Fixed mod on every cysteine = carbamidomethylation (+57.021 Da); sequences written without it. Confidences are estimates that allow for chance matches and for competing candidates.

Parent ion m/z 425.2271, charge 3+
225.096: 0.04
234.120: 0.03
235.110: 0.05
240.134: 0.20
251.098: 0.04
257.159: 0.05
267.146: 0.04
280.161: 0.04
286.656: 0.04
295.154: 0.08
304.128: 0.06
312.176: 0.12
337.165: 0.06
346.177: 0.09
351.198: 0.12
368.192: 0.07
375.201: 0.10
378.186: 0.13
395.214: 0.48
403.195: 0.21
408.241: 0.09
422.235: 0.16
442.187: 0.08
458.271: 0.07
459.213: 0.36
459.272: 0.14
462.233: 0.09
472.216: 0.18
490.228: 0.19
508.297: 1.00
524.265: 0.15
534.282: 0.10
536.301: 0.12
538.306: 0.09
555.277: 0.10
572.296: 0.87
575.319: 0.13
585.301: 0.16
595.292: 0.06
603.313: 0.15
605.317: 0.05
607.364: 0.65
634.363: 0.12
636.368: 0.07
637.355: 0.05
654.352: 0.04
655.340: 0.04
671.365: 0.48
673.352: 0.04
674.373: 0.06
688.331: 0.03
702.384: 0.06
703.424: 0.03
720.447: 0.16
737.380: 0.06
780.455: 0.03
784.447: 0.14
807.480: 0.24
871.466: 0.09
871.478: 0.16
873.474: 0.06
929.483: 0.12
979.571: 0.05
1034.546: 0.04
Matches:
- PAAYSLVIM(ox)HR	confident
Modified residues: oxidation on M9 | Chemical formula: C57H92N16O15S | Mass error: -4.2 ppm | Share of listed intensity explained: 70% | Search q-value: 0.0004 | Organism: Mus musculus | Observed mass: 1272.659 Da | Peptide ends: one end was not made by the enzyme
Peak annotations:
225.096: 0.04 = ?
234.120: 0.03 = ?
235.110: 0.05 = ?
240.134: 0.20 = b3
251.098: 0.04 = ?
257.159: 0.05 = ?
267.146: 0.04 = ?
280.161: 0.04 = ?
286.656: 0.04 = y4++
295.154: 0.08 = y2-NH3
304.128: 0.06 = ?
312.176: 0.12 = y2
337.165: 0.06 = ?
346.177: 0.09 = ?
351.198: 0.12 = ?
368.192: 0.07 = ?
375.201: 0.10 = a4
378.186: 0.13 = ?
395.214: 0.48 = y3-CH4SO
403.195: 0.21 = b4
408.241: 0.09 = ?
422.235: 0.16 = ?
442.187: 0.08 = y3-NH3
458.271: 0.07 = ?
459.213: 0.36 = y3
459.272: 0.14 = ?
462.233: 0.09 = a5
472.216: 0.18 = b5-H2O
490.228: 0.19 = b5
508.297: 1.00 = y4-CH4SO
524.265: 0.15 = ?
534.282: 0.10 = ?
536.301: 0.12 = ?
538.306: 0.09 = ?
555.277: 0.10 = y4-NH3
572.296: 0.87 = y4
575.319: 0.13 = a6
585.301: 0.16 = b6-H2O
595.292: 0.06 = ?
603.313: 0.15 = b6
605.317: 0.05 = ?
607.364: 0.65 = y5-CH4SO
634.363: 0.12 = ?
636.368: 0.07 = ?
637.355: 0.05 = ?
654.352: 0.04 = ?
655.340: 0.04 = ?
671.365: 0.48 = y5
673.352: 0.04 = ?
674.373: 0.06 = ?
688.331: 0.03 = ?
702.384: 0.06 = b7
703.424: 0.03 = ?
720.447: 0.16 = y6-CH4SO
737.380: 0.06 = ?
780.455: 0.03 = ?
784.447: 0.14 = y6
807.480: 0.24 = y7-CH4SO
871.466: 0.09 = ?
871.478: 0.16 = y7
873.474: 0.06 = ?
929.483: 0.12 = ?
979.571: 0.05 = ?
1034.546: 0.04 = y8

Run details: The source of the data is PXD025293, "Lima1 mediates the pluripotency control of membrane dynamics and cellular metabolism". Sample: Mus musculus. Recorded for this sample: treatment: proximity-dependent biotinylation of Lima1 interactors; extract: anti-biotin antibody enrichment of biotinylated peptides. The protease used was trypsin. Run on timsTOF Pro. The software merged each recognised isotope cluster into one peak at charge 1.